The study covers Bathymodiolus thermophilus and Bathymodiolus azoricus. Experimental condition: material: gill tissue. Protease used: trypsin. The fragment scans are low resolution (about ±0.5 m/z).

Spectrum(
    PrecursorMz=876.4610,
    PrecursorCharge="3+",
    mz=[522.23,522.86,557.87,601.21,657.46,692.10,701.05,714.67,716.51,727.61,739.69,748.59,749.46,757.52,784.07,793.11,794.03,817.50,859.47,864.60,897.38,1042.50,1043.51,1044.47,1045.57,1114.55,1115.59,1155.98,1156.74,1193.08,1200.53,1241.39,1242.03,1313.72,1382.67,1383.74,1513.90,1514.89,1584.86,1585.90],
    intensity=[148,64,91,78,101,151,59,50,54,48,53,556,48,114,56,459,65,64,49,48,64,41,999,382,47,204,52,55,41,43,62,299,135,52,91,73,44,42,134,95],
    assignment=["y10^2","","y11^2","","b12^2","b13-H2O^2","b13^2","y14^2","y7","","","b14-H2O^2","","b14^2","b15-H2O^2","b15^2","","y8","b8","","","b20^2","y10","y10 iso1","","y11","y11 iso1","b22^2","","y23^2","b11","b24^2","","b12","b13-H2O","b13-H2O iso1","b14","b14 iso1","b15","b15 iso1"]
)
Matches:
1. IETDIDATEVILSLAPETN[Deamidated]GQVAVK: 85%
Formula: C114H191N27O43
Monoisotopic mass: 2626.3589 Da
Precursor mass error: +0.9 ppm
Matched intensity: 87%
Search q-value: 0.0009
Residues the ladder does not order: I1-E2, T3-T8, E9-I11, P16-E17, N19-G20, Q21-V22, A23-V24